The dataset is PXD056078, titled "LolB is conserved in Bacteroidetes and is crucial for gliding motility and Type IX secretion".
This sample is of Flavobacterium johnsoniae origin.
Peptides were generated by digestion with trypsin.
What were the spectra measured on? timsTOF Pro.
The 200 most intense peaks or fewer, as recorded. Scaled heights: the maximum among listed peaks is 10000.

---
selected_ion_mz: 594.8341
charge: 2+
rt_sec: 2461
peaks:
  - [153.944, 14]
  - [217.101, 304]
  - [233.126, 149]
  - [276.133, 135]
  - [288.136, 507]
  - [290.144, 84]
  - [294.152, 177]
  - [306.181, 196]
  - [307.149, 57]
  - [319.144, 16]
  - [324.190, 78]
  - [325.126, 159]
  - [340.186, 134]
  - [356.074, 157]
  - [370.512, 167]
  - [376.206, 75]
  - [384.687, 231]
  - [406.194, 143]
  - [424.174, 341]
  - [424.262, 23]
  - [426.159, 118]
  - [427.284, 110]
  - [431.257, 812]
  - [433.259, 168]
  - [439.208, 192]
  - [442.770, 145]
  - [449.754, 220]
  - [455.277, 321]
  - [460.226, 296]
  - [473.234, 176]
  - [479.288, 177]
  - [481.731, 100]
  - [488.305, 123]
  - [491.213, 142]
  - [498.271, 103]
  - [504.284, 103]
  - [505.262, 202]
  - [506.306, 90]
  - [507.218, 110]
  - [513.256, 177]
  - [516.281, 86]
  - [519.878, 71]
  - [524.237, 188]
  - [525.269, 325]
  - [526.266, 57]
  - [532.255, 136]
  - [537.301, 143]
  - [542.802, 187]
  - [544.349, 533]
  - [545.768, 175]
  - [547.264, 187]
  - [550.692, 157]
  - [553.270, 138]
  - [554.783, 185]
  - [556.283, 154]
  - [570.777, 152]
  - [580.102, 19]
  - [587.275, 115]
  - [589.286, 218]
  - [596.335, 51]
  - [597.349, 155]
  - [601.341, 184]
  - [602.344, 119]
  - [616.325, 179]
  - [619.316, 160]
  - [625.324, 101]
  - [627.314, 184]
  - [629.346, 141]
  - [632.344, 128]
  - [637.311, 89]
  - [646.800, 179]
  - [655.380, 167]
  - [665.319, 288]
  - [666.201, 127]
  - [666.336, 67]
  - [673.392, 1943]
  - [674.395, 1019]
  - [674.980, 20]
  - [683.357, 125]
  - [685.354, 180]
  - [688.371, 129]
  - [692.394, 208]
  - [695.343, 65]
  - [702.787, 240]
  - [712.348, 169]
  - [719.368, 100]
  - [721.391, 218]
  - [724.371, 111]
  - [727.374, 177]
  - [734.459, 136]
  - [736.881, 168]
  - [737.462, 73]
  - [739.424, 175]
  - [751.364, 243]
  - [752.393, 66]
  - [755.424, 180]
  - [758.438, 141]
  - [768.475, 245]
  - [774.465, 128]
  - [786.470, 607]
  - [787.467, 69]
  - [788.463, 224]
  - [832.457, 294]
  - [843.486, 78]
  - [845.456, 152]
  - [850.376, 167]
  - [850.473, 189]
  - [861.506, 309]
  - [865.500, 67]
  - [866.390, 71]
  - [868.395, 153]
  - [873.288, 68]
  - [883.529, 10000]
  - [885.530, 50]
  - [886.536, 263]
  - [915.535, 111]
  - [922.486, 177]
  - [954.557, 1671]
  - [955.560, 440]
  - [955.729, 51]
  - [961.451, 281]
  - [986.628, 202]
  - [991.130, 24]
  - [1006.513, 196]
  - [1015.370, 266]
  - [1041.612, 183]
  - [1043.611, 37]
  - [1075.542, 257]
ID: FSAPIEIGNLK (confidence 99%)
Precursor mass error: -1.2 ppm
Matched intensity: 54%
Backbone bonds with an ion: 7 of 10
From protein: Xylan alpha-1,2-glucuronidase (SAMN05444388_12217, A0A1M5W2L5)
Location: 260-270
Protein's organism: Flavobacterium johnsoniae
Neutral mass: 1187.654 Da
Interpreted peaks: y4 at 431.257; y5 at 544.349; y6 at 673.392; y7 at 786.470; y8 at 883.529; y9 at 954.557; y10 at 1041.612; b5 at 516.281; y6-H2O at 655.380; y7-H2O at 768.475; y8-H2O 2+ at 433.259; b2-H2O at 217.101; b3-H2O at 288.136; b5-H2O at 498.271; b6-H2O at 627.314; int. PIE at 340.186; y6 iso1 at 674.395; y7 iso1 at 787.467; y9 iso1 at 955.560